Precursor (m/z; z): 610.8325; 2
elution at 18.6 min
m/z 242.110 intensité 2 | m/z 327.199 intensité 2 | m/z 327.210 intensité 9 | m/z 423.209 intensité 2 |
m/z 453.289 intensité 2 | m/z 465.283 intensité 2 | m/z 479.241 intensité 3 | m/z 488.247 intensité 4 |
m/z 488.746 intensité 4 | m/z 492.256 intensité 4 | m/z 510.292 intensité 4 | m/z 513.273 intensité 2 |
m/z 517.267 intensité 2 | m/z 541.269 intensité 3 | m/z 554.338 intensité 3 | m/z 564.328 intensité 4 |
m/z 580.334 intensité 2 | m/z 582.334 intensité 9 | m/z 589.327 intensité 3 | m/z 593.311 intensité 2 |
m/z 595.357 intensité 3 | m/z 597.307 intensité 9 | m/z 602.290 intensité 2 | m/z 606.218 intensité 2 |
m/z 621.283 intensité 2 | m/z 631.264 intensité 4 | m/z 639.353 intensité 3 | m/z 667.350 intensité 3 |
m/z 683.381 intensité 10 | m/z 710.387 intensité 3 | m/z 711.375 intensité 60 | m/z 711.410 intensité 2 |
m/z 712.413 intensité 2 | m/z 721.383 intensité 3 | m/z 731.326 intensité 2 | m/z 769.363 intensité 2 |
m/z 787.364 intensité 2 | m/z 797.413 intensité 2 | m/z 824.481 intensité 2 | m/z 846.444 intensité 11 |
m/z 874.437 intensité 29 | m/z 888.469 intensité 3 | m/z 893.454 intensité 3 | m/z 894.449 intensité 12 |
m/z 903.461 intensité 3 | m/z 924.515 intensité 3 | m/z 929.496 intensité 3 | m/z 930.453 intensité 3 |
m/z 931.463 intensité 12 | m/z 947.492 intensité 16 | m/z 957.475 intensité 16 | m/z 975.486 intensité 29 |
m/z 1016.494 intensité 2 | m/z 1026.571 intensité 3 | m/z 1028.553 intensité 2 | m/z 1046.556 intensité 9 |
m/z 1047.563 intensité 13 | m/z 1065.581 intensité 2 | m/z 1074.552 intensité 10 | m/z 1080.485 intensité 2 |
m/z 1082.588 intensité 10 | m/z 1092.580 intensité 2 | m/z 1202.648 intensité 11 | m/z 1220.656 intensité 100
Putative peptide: GLRPGTEYTVK 0.99
Modified residues: none | Chemical formula: C54H89N15O17 | Calculated monoisotopic mass: 1219.6561 Da | Precursor mass error: -4.6 ppm | Matched intensity: 70% | Bond coverage: 6 of 10 | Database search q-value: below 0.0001
Annotation:
m/z 242.110 intensité 2 "?" | m/z 327.199 intensité 2 "?" | m/z 327.210 intensité 9 "b_3" | m/z 423.209 intensité 2 "?" |
m/z 453.289 intensité 2 "?" | m/z 465.283 intensité 2 "?" | m/z 479.241 intensité 3 "b_9-H2O++" | m/z 488.247 intensité 4 "b_9++" |
m/z 488.746 intensité 4 "b_9++ isotope" | m/z 492.256 intensité 4 "?" | m/z 510.292 intensité 4 "y_4" | m/z 513.273 intensité 2 "?" |
m/z 517.267 intensité 2 "y_9-NH3++" | m/z 541.269 intensité 3 "?" | m/z 554.338 intensité 3 "a_6" | m/z 564.328 intensité 4 "b_6-H2O" |
m/z 580.334 intensité 2 "?" | m/z 582.334 intensité 9 "b_6" | m/z 589.327 intensité 3 "?" | m/z 593.311 intensité 2 "?" |
m/z 595.357 intensité 3 "?" | m/z 597.307 intensité 9 "?" | m/z 602.290 intensité 2 "?" | m/z 606.218 intensité 2 "?" |
m/z 621.283 intensité 2 "?" | m/z 631.264 intensité 4 "?" | m/z 639.353 intensité 3 "?" | m/z 667.350 intensité 3 "?" |
m/z 683.381 intensité 10 "a_7" | m/z 710.387 intensité 3 "?" | m/z 711.375 intensité 60 "b_7" | m/z 711.410 intensité 2 "?" |
m/z 712.413 intensité 2 "?" | m/z 721.383 intensité 3 "?" | m/z 731.326 intensité 2 "?" | m/z 769.363 intensité 2 "?" |
m/z 787.364 intensité 2 "?" | m/z 797.413 intensité 2 "?" | m/z 824.481 intensité 2 "?" | m/z 846.444 intensité 11 "a_8" |
m/z 874.437 intensité 29 "b_8" | m/z 888.469 intensité 3 "?" | m/z 893.454 intensité 3 "?" | m/z 894.449 intensité 12 "y_8" |
m/z 903.461 intensité 3 "?" | m/z 924.515 intensité 3 "?" | m/z 929.496 intensité 3 "?" | m/z 930.453 intensité 3 "?" |
m/z 931.463 intensité 12 "?" | m/z 947.492 intensité 16 "a_9" | m/z 957.475 intensité 16 "b_9-H2O" | m/z 975.486 intensité 29 "b_9" |
m/z 1016.494 intensité 2 "?" | m/z 1026.571 intensité 3 "?" | m/z 1028.553 intensité 2 "?" | m/z 1046.556 intensité 9 "a_10" |
m/z 1047.563 intensité 13 "?" | m/z 1065.581 intensité 2 "?" | m/z 1074.552 intensité 10 "b_10" | m/z 1080.485 intensité 2 "?" |
m/z 1082.588 intensité 10 "?" | m/z 1092.580 intensité 2 "?" | m/z 1202.648 intensité 11 "?" | m/z 1220.656 intensité 100 "precursor"

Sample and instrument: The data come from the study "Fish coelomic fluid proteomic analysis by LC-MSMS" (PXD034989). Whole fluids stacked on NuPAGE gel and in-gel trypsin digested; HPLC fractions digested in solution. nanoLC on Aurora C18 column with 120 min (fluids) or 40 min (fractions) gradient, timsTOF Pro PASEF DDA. Protease for the digest: trypsin. The mass spectrometer was timsTOF Pro.